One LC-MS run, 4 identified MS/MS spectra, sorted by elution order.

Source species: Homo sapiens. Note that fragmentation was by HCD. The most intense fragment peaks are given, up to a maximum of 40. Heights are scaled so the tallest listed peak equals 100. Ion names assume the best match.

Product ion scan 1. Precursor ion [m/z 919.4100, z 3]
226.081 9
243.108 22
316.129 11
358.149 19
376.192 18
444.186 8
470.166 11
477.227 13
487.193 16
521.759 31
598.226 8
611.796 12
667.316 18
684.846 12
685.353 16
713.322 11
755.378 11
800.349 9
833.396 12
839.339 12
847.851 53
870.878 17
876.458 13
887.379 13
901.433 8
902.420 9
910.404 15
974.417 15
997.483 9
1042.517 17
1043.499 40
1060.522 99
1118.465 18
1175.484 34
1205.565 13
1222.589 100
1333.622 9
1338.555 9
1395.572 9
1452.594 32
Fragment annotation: y18^2 = 847.851, y13 = 1175.484, y16 = 1452.594, internal GGQ = 243.108, y4 = 376.192, y12 = 1118.465, y10 = 974.417, y9 = 887.379, y18-17^2 = 839.339, y7 = 713.322, y8 = 800.349, y15 = 1395.572, y14 = 1338.555
Candidates, best first:
#1 GGGQYFAKPRNQGGYGGSSSSSSYGSGR: 90%
Matched intensity: 32%; Measured neutral mass: 2755.208 Da

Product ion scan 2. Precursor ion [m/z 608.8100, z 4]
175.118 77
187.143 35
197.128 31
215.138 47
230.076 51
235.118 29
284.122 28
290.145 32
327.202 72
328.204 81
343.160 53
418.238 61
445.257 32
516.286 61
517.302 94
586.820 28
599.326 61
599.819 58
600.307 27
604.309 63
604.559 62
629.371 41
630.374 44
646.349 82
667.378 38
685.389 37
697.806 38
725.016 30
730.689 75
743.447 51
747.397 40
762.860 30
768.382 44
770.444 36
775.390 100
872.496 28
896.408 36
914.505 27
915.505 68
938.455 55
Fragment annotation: y6 = 775.390, y4 = 517.302, y5 = 646.349, y1 = 175.118, y18^3 = 730.689, precursor-17^4 = 604.309, precursor-17^4 13C = 604.559, y3 = 418.238, y7 = 938.455, internal LT = 215.138, y19^3 = 768.382, b13^2 = 747.397, b12^2 = 667.378, y11-17^2 = 697.806, internal LT-28 = 187.143, b12^3 = 445.257, y2 = 290.145, internal LT-18 = 197.128, y12^2 = 762.860
Candidates, best first:
#1 KLTGIKHELQANC[Carbamidomethyl]YEEVKDR as its M+1 isotope: 85%
Matched intensity: 52%; Measured neutral mass: 2431.211 Da (M+1 peak)

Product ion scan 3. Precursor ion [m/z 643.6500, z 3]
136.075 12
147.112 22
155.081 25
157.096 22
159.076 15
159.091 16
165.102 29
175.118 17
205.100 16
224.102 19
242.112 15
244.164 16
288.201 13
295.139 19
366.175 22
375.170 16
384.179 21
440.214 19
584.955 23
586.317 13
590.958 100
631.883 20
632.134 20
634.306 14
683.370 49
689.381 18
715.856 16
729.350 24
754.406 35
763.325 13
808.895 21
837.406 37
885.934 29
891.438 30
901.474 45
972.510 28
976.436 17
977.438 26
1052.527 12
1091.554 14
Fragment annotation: y16^3 = 590.958, y15^2 = 837.406, y8 = 891.438, y16^2 = 885.934, y1 = 147.112, y14^2 = 808.895, b4-18 = 295.139, internal SPG-18 = 224.102, y6 = 689.381, immonium W = 159.091, y13^2 = 715.856, b2 = 159.076, internal SPG = 242.112, y10 = 1091.554
Candidates, best first:
#1 ASPGWTTHSISDGKDLEK: 90%
Matched intensity: 39%; Measured neutral mass: 1927.928 Da

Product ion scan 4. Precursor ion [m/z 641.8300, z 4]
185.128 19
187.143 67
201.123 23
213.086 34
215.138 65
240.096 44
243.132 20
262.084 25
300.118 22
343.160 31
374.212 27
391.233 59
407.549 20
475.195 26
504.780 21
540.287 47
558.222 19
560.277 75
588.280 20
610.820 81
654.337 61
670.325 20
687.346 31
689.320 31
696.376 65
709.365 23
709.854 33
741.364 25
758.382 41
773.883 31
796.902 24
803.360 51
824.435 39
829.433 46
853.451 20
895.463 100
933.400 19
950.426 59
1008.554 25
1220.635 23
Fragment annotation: y8 = 895.463, y11^2 = 610.820, internal LE-28 = 215.138, y6 = 696.376, y12^2 = 654.337, y4 = 540.287, b7 = 758.382, y7 = 824.435, internal PD = 213.086, y13-17^2 = 709.854, y14-17^2 = 773.883, b6 = 687.346, b4 = 475.195, b2 = 262.084, y9 = 1008.554, b7-17 = 741.364, y13-18^2 = 709.365, y11 = 1220.635, internal SPD = 300.118, y9^2 = 504.780, internal LE = 243.132, b6-17 = 670.325, b5 = 588.280, y11^3 = 407.549, b8-18 = 853.451, internal AL = 185.128
Candidates, best first:
#1 TC[Carbamidomethyl]NVLVALEQQSPDIAQGVHLDR as its M+1 isotope: 90%
Matched intensity: 62%; Measured neutral mass: 2563.291 Da (M+1 peak)